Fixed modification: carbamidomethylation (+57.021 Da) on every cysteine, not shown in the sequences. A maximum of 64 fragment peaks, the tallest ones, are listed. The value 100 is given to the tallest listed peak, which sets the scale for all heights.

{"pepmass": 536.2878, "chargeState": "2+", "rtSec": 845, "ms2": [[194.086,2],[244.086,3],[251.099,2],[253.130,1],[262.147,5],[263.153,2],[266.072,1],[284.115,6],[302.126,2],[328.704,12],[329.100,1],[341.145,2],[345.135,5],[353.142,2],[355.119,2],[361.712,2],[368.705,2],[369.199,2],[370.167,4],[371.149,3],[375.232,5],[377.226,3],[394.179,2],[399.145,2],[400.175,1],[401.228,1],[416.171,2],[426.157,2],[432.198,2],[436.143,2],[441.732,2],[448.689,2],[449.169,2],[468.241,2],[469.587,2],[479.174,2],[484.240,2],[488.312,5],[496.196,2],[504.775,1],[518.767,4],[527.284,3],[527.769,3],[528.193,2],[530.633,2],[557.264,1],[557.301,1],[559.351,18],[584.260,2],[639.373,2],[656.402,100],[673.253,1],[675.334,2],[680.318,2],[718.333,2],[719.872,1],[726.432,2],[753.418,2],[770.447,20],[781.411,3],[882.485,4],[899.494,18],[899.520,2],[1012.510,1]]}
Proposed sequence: ATENPALISR
Certainty: confident, 99%
Mods: none; Matched intensity: 70%; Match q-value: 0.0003; Source protein: Carboxypeptidase B (CPB1, P15086); Protein positions: 133-142; Species: Homo sapiens; Measured neutral mass: 1070.561 Da
Fragment ions: [(262.147, "y2"), (302.126, "b3"), (328.704, "y6(2+)"), (345.135, "int. TEN"), (375.232, "y3"), (399.145, "b4-NH3"), (416.171, "b4"), (441.732, "y8-NH3(2+)"), (488.312, "y4"), (496.196, "b5-NH3"), (527.284, "prec-H2O(2+)"), (527.769, "prec-NH3(2+)"), (559.351, "y5"), (584.260, "b6"), (639.373, "y6-NH3"), (656.402, "y6"), (680.318, "b7-NH3"), (753.418, "y7-NH3"), (770.447, "y7"), (899.494, "y8")]

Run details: Proteolytic enzyme: trypsin.